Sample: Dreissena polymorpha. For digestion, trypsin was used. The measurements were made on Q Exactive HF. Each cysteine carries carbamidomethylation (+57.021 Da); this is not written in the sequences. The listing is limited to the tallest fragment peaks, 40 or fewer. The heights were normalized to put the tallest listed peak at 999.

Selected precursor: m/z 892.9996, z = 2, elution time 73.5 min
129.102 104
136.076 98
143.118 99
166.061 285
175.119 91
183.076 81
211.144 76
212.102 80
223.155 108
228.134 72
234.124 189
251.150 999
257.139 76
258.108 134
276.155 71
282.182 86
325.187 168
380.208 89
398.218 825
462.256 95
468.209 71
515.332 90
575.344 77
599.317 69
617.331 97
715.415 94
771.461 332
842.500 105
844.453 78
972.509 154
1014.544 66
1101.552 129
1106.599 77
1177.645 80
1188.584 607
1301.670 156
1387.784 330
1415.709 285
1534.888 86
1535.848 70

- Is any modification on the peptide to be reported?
  No modification to report.

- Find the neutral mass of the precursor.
  The value is 1783.985 Da, the product of (m/z − 1.00728) and 2.

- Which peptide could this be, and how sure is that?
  {"IHFPLATYAPVISVEK": 0.99}

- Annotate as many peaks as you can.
  276.16 is y2 +EK; 462.26 is y4 +SV; 575.34 is y5 +I; 771.46 is y7 +PV; 842.50 is y8 +A; 1106.60 is y10 +TY; 1177.65 is y11 +A; 1387.78 is y13 +PL; 251.15 is b2 +IH; 398.22 is b3 +F; 1014.54 is b9; 129.10 is y1-H2O; 380.21 is b3-H2O; 223.16 is a2; 211.14 is internal PL; 282.18 is internal PLA; 617.33 is internal PLATYA; 136.08 is Y immonium

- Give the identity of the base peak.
  At m/z 251.150: b2, corresponding to the first 2 residues (IH), charge 1+.